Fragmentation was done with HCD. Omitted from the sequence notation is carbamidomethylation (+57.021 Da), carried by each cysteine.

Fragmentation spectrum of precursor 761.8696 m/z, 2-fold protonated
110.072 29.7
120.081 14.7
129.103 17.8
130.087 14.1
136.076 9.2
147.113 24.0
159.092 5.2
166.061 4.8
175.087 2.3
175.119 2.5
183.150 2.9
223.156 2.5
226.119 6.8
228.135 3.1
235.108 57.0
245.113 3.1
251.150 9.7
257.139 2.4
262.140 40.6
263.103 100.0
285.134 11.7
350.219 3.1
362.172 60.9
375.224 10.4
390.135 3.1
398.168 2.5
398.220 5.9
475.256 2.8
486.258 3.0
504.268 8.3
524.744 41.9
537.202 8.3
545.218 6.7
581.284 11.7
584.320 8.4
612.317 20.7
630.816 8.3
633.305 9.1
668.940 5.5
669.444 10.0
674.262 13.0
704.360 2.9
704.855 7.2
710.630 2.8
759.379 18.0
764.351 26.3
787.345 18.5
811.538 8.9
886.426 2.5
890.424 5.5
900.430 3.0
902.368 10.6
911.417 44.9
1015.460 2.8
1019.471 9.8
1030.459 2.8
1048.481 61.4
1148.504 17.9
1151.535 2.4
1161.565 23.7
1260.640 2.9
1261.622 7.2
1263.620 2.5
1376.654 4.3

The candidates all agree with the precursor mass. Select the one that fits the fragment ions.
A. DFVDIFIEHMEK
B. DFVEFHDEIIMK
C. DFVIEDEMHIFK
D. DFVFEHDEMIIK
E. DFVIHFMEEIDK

Which one? E, DFVIHFMEEIDK.

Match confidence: 0.99
Peak assignments:
- 147.113: y1
- 262.140: y2
- 375.224: y3
- 504.268: y4
- 633.305: y5
- 764.351: y6
- 911.417: y7
- 1048.481: y8
- 524.744: y8^2
- 1161.565: y9
- 581.284: y9^2
- 1260.640: y10
- 630.816: y10^2
- 704.360: y11^2
- 263.103: b2
- 362.172: b3
- 475.256: b4
- 612.317: b5
- 759.379: b6
- 890.424: b7
- 1019.471: b8
- 1148.504: b9
- 129.103: y1-18
- 130.087: y1-17
- 245.113: y2-17
- 486.258: y4-18
- 1030.459: y8-18
- 235.108: a2
- 584.320: a5
- 223.156: internal IH-28
- 251.150: internal IH
- 257.139: internal HF-28
- 285.134: internal HF
- 350.219: internal VIH
- 390.135: internal MEE
- 398.220: internal IHF
- 537.202: internal FMEE
- 545.218: internal HFME
- 110.072: imm. H
- 120.081: imm. F